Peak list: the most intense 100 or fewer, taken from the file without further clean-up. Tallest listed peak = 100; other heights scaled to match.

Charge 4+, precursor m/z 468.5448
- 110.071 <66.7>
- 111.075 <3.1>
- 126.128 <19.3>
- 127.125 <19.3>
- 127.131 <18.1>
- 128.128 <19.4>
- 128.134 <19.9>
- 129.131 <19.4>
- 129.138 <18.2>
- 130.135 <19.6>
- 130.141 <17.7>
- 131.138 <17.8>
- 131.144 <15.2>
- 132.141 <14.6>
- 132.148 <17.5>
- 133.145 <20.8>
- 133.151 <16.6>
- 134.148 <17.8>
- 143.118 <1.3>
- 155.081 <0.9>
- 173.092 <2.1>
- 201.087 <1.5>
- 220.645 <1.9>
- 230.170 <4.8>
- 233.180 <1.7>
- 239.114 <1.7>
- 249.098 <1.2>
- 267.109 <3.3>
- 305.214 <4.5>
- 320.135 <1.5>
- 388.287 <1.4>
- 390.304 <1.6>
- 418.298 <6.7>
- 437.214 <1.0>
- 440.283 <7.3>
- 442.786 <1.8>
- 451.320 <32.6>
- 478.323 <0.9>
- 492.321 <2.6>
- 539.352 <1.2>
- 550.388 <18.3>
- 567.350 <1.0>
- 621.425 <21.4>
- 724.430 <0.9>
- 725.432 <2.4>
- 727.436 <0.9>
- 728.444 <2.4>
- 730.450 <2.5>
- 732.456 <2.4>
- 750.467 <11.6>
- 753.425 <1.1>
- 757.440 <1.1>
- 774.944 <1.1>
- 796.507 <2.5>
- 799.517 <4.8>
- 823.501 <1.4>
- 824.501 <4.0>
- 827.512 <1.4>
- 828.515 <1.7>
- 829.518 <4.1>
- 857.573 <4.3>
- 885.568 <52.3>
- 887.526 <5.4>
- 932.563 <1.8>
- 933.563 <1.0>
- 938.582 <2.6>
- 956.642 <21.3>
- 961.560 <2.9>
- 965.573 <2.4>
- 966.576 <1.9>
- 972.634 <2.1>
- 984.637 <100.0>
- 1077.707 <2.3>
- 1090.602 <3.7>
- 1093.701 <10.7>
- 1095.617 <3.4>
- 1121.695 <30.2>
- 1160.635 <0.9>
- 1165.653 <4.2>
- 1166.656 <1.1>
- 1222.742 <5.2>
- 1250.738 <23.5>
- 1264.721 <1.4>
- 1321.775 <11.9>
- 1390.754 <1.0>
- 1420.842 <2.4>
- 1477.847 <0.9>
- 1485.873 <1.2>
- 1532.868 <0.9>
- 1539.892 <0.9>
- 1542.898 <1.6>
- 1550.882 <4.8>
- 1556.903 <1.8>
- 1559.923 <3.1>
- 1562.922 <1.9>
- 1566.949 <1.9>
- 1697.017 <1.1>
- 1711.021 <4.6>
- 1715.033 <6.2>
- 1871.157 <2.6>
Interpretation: [TMTpro]-VVLRVEVEAVK[TMTpro] and a sodium ion in place of a proton (+21.982 Da), position not fixed by the fragments
Match probability: 0.40
Peak identities:
ion	m/z
tag reporter	126.128
tag reporter	127.125
tag reporter	127.131
tag reporter	128.128
tag reporter	128.134
tag reporter	129.131
tag reporter	129.138
tag reporter	130.135
tag reporter	130.141
tag reporter	131.138
tag reporter	131.144
tag reporter	132.141
tag reporter	132.148
tag reporter	133.145
tag reporter	133.151
tag reporter	134.148
whole tag	305.214
y1	451.320
y2	550.388
y3	621.425
y10-H2O++	725.432
y4-H2O	732.456
y4	750.467
a7	1093.701
b7	1121.695
a8	1222.742
b8	1250.738
b9	1321.775
b10	1420.842
precursor	1871.157

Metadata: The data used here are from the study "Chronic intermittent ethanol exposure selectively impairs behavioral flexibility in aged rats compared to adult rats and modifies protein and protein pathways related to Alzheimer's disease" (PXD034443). Species sampled: Rattus norvegicus. Recorded for this sample: material: hippocampus; time: young adult (8 weeks old at start); tmt mix: ethanol gavage and water gavage rats; fraction: 21. enzyme=trypsin. The instrument was Q Exactive HF.